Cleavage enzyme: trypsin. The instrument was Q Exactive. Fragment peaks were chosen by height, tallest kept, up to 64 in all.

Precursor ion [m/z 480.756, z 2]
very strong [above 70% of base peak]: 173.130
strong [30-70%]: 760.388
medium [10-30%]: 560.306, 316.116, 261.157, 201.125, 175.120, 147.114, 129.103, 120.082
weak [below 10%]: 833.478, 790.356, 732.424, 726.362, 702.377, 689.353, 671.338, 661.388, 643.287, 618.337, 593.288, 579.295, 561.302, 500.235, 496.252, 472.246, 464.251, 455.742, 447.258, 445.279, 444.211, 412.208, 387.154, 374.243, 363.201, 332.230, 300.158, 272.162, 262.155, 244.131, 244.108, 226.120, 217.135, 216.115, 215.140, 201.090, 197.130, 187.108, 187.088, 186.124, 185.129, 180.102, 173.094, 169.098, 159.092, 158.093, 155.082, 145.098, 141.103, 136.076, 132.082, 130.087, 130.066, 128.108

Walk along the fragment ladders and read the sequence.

With a charge of 2+, the precursor at m/z 480.756 amounts to 959.497 Da as a neutral molecule.

y ladder, read from the C-terminal end, beginning with water plus a proton (19.018):
y1 147.114: +128.096 = K
y2 261.157: +114.043 = N
y3 374.243: +113.086 = L/I
y4 445.279: +71.036 = A
y5 560.306: +115.027 = D
y6 689.353: +129.047 = E
y7 760.388: +71.035 = A
Going from the last y ion to the whole peptide (MH+): 200.12 = a gap (could be L/I + S, or T + V, in either order)

Start at 1.007 (a proton) and follow the b series from the N-terminus:
b2 201.125: +200.118 = a gap (could be L/I + S, or T + V, in either order)
b3 272.162: +71.037 = A

Reading, N- to C-terminus: [gap 200.118]AEDALNK (unresolved stretches are given as masses). L is written for L/I.

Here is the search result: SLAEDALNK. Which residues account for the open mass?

- SL: calculated 200.116, observed 200.118
The peptide's calculated mass is 959.492 Da.

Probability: 99%
Fragment ions:
y1	147.114
y2	261.157
y3	374.243
y4	445.279
y5	560.306
y6	689.353
y7	760.388
b2	201.125
b3	272.162
y1-H2O	129.103
y1-NH3	130.087
y2-NH3	244.131
y6-H2O	671.338
a2	173.130
parent-NH3(2+)	472.246
AE-CO internal	173.094
LA internal	185.129
AE internal	201.090
DAL internal	300.158
AED internal	316.116
AEDA internal	387.154